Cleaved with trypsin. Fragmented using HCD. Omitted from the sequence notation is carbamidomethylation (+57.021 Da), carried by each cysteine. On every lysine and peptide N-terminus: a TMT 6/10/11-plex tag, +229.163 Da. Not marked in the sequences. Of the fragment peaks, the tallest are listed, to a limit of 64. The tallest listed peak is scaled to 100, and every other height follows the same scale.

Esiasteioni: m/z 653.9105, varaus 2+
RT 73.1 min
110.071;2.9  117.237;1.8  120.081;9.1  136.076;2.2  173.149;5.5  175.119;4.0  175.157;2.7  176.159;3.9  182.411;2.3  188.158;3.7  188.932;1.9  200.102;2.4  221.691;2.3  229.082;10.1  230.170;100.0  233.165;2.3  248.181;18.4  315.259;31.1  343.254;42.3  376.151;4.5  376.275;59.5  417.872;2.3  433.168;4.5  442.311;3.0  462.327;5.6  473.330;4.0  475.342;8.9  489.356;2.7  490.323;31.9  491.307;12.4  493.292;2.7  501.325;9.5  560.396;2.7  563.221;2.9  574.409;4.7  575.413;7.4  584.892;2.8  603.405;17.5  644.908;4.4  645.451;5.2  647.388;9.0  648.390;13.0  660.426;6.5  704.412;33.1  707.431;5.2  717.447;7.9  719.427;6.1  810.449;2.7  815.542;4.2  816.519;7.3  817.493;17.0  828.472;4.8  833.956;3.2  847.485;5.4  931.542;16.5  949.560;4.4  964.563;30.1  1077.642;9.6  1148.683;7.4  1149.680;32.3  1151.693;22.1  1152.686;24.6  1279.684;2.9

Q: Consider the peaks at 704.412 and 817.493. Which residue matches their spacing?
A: With a residue mass of 113.084, leucine or isoleucine (L/I) matches the gap of 113.081.

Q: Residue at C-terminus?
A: K (lysine).

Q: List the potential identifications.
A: IFLGGVDK, 99%

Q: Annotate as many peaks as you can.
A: imm. F at 120.081, intact tag at 230.170, a1 at 315.259, b1 at 343.254, y1 at 376.275, a2 at 462.327, b2 at 490.323, y2 at 491.307, a3 at 575.413, b3 at 603.405, parent-H2O^2+ at 644.908, y4 at 647.388, b4 at 660.426, y5 at 704.412, b5 at 717.447, b6 at 816.519, y6 at 817.493, b7 at 931.542, y7 at 964.563

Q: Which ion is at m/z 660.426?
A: The m/z 660.426 peak is b4, meaning the first 4 residues (IFLG), charge 1+.

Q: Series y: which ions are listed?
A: y1, y2, y4, y5, y6 and y7.

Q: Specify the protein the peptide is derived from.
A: ADP/ATP translocase 2 (SLC25A5, P05141, Homo sapiens), residues 98 to 105 (not unique: other genes encoding it, 2).